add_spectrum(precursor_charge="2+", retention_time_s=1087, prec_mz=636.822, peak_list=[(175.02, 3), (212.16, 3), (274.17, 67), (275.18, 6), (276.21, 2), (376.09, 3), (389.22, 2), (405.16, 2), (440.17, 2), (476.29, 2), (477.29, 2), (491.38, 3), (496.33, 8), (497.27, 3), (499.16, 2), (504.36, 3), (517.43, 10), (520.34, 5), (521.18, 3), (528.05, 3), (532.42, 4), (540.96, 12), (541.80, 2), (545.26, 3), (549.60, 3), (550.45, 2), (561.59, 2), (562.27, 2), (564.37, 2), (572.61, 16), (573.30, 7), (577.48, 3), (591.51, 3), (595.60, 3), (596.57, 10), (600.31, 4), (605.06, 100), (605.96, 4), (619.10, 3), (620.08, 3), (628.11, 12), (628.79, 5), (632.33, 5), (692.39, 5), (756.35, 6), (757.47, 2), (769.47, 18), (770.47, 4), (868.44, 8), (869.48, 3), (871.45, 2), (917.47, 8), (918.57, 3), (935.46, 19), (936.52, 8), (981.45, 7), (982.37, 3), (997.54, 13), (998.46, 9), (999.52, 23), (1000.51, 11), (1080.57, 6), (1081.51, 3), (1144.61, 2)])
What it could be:
- KM[Oxidation]EVHDKDVR, very high
Molecular formula: C52H89N17O18S
Calculated mass: 1271.6292 Da
Observed mass: 1271.629 Da
Identified fragments: 175.02 -> y(1), 274.17 -> y(2), 389.22 -> y(3), 405.16 -> b(3), 476.29 -> a(4), 504.36 -> b(4), 517.43 -> y(4), 540.96 -> b(9)-H2O^2+, 572.61 -> y(9)^2+, 628.11 -> precursor-H2O^2+, 632.33 -> y(5), 756.35 -> b(6), 757.47 -> b(6) 13C, 769.47 -> y(6), 770.47 -> y(6) 13C, 868.44 -> y(7), 869.48 -> y(7) 13C, 981.45 -> b(8)-H2O, 997.54 -> y(8), 998.46 -> y(8) 13C, 999.52 -> b(8), 1000.51 -> b(8) 13C, 1080.57 -> b(9)-H2O, 1144.61 -> y(9)

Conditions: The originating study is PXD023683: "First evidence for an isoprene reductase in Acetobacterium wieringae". Experimental condition: organism: enrichment culture (Acetobacterium wieringae and Comamonas sp.); material: cells; medium: H2/bicarbonate minimal medium; treatment: no isoprene; time: 10 days. Protease used: trypsin. Instrument = Orbitrap Fusion Lumos; fragmentation = HCD. Expect fragment mass errors of up to 0.5 m/z.